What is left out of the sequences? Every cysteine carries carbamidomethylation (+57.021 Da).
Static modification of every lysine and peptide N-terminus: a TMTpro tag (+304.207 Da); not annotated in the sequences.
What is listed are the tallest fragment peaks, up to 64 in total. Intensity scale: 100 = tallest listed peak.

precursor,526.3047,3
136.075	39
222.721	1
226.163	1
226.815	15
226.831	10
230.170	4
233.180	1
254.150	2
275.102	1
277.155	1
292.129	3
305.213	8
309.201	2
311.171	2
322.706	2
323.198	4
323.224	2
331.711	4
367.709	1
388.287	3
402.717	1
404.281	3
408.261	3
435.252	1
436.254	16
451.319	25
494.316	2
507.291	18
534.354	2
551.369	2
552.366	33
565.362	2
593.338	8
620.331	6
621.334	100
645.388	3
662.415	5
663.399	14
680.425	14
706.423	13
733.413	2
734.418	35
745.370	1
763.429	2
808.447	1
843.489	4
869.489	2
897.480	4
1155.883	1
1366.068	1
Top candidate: MANIYQTK
How sure: secure
Not ruled out: none found
Elemental formula: C58[13C]14H119N13[15N]4O19S
Calculated mass: 1575.8940 Da
Precursor mass error: -1.1 ppm
Bonds covered: 7 of 7
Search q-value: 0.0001
Protein match: Pseudouridine synthase Rlu family protein (Bd1323, Q6MND5)
Protein positions: 187-194
Organism: Bdellovibrio bacteriovorus
Precursor neutral mass: 1575.892 Da
Order taken from the database: none
Labelled peaks: 136.08: immonium Y, 226.16: y1(2+), 277.16: int. IY, 292.13: int. YQ, 305.21: whole tag, 331.71: y3-H2O(2+), 408.26: a1, 436.25: b1, 451.32: y1, 507.29: b2, 534.35: y2-H2O, 552.37: y2, 593.34: a3, 621.33: b3, 662.42: y3-H2O, 663.40: y3-NH3, 680.43: y3, 706.42: a4, 734.42: b4, 843.49: y4, 869.49: a5, 897.48: b5

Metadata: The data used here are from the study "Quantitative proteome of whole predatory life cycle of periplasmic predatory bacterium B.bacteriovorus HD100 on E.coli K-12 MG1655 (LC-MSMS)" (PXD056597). This one is from Bdellovibrio bacteriovorus HD100. Recorded for this sample: strain: HD100 and K-12 MG1655; material: cell pellet; genotype: wild type; medium: Ca/HEPES buffer. Proteins were digested with trypsin. Source instrument: Orbitrap Fusion Lumos.